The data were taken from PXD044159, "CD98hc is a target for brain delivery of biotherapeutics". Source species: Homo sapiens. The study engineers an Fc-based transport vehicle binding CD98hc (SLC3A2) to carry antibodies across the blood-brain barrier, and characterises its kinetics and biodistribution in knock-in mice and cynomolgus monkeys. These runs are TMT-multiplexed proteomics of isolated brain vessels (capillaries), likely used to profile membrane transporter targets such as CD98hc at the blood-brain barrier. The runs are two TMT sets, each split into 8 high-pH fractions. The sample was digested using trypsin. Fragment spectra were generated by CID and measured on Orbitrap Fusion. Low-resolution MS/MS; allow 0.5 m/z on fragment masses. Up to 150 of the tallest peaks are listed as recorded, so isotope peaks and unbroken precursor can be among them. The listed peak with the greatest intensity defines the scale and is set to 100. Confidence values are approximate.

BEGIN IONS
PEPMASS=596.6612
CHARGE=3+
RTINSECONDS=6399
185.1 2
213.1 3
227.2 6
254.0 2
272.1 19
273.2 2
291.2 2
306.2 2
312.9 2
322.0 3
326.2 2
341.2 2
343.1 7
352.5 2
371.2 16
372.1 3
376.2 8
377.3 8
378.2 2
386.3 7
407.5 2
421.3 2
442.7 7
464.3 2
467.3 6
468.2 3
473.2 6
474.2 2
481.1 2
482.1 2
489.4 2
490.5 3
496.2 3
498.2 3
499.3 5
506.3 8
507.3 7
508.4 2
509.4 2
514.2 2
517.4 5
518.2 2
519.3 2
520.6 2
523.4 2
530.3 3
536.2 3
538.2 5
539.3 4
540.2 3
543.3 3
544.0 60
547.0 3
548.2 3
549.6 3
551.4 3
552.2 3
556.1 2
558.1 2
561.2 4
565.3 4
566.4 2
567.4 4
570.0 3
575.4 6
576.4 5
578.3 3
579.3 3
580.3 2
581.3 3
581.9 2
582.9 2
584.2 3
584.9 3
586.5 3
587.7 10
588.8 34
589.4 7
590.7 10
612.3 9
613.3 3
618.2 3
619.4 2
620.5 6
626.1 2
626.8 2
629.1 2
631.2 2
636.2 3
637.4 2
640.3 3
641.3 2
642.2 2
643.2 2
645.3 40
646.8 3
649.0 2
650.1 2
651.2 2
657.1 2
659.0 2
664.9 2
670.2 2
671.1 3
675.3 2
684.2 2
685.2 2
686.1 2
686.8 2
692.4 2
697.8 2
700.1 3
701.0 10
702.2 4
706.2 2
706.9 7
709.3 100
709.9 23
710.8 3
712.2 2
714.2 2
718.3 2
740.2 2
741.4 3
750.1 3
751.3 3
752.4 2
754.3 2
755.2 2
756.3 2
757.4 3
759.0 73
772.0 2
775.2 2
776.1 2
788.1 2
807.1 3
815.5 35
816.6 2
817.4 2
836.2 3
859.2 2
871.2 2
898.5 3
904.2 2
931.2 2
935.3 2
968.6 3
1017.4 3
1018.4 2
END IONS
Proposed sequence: SALVQIYELEEHK(+229.16)
Estimated probability: 99%
Could also be: none
PTMs: a TMT 6/10/11-plex tag on K13 | Monoisotopic mass: 1786.9668 Da | Matched intensity: 50% | Protein match: 5'-AMP-activated protein kinase subunit gamma-1 (PRKAG1, P54619) | Measured neutral mass: 1786.962 Da | Order not fixed by the main ion series: S1-A2, Y7-H12
Fragment ions: y9(2+) at 709.3 | y10(2+) at 759.0 | y11(3+) at 544.0 | y8(2+) at 645.3 | y11(2+) at 815.5 | y7(2+) at 588.8 | b3 at 272.1 | b4 at 371.2 | precursor-H2O(3+) at 590.7 | b6 at 612.3 | y10(3+) at 506.3 | y1 at 376.2 | b5 at 499.3 | b6 isotope at 613.3 | b4 isotope at 372.1